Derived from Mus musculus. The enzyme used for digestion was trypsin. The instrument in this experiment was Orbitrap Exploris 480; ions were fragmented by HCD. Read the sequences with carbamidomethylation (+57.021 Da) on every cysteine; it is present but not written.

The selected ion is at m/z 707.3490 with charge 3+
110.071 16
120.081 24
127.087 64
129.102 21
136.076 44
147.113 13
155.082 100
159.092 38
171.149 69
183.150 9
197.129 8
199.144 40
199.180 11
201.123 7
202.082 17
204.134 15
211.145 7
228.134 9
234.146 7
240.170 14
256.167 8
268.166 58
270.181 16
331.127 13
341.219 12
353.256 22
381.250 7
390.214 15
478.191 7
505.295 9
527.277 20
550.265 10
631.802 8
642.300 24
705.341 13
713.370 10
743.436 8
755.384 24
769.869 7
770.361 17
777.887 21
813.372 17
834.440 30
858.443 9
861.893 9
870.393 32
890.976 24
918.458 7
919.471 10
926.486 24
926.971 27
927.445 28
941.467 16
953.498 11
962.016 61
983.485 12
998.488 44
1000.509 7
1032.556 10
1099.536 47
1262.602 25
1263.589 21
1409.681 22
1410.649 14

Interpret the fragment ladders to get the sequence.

The precursor at m/z 707.3490, charge 3+, has a neutral mass of 2119.025 Da.

y series read C-terminus first; origin at water plus a proton (19.018):
y1 147.113: +128.095 = K
y2 204.134: +57.021 = G
y3 390.214: +186.080 = W
y4 527.277: +137.063 = H
y5 642.300: +115.023 = D
y6 755.384: +113.084 = L/I
y7 941.467: +186.083 = W
y8 998.488: +57.021 = G
y9 1099.536: +101.048 = T
y10 1262.602: +163.066 = Y
y11 1409.681: +147.079 = F
MH+ exceeds the last y ion by 710.35, corresponding to residues left unassigned

b series from the N-terminal end, starting value H+ (1.007):
b2 155.082: +154.075 = a gap that may be G + P (this step gives no order)
b3 268.166: +113.084 = L/I
b4 381.250: +113.084 = L/I
b? 858.443: +477.193 = residues left unassigned

Given the precursor mass, the b ion at 381.250 and the y ion at 1409.681 break bonds that are 330.11 apart: residues left unassigned

Sequence with mass gaps: {154.075}LL{330.11}FYTGWLDHWGK. Each L may be isoleucine.

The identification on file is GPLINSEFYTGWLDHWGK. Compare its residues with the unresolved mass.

GP weighs 154.074, for the gap of 154.075.
NSE weighs 330.118, for the gap of 330.11.
Calculated mass 2119.016 Da; observed 2119.025 Da.

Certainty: 99%
Fragment assignments: [(110.071, "immonium H"), (120.081, "immonium F"), (127.087, "a2+"), (129.102, "y1-H2O+"), (136.076, "immonium Y"), (147.113, "y1+"), (155.082, "b2+"), (159.092, "immonium W"), (183.150, "int. PL-CO"), (202.082, "int. NS"), (204.134, "y2+"), (211.145, "int. PL"), (228.134, "int. IN"), (240.170, "a3+"), (268.166, "b3+"), (331.127, "int. NSE"), (341.219, "int. LIN"), (353.256, "a4+"), (381.250, "b4+"), (390.214, "y3+"), (478.191, "int. NSEF"), (527.277, "y4+"), (550.265, "y9++"), (631.802, "y10++"), (642.300, "y5+"), (705.341, "y11++"), (755.384, "y6+"), (769.869, "y12++"), (813.372, "y13++"), (858.443, "b8+"), (861.893, "y14-NH3++"), (870.393, "y14++"), (941.467, "y7+"), (983.485, "y16++"), (998.488, "y8+"), (1099.536, "y9+"), (1262.602, "y10+"), (1409.681, "y11+")]